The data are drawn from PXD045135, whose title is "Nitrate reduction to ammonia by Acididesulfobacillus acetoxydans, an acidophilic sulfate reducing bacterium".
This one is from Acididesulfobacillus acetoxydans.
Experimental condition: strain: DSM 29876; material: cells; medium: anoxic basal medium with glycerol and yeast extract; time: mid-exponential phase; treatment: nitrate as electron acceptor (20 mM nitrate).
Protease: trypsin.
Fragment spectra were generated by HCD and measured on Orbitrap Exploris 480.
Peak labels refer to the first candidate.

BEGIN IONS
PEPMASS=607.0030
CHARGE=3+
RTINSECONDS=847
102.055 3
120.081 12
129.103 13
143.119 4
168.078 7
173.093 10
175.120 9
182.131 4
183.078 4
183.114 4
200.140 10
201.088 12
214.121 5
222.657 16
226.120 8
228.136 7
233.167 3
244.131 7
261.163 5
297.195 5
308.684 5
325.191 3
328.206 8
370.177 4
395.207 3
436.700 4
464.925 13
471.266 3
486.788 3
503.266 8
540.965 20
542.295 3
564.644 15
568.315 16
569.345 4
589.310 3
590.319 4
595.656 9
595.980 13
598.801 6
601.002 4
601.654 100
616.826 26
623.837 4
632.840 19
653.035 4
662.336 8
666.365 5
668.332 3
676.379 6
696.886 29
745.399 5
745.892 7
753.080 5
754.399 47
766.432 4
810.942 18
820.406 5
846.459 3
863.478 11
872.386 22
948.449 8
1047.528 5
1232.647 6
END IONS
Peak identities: 766.43 [y6], 863.48 [y7], 1232.65 [y11], 616.83 [y11++], 666.37 [y12++], 228.14 [b2], 129.10 [y1-H2O], 846.46 [y7-NH3], 471.27 [b4-NH3], 569.35 [b5-H2O], 200.14 [a2], 601.00 [precursor-H2O+++], 102.06 [imm E], 120.08 [imm F]
Matches:
#1 QVLFVPTGNPPHKQEK [probable, 90%]
Theoretical neutral mass: 1817.9788 Da; Mass error: +4.6 ppm; Explained intensity: 17%; Cleavages seen: 5 of 15; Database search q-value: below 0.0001; From protein: Probable nicotinate-nucleotide adenylyltransferase (nadD, A0A8S0XUG5); Protein positions: 58-73; Order not shown by the fragments: Q1-V2, L3-F4, P6-N9, P11-K16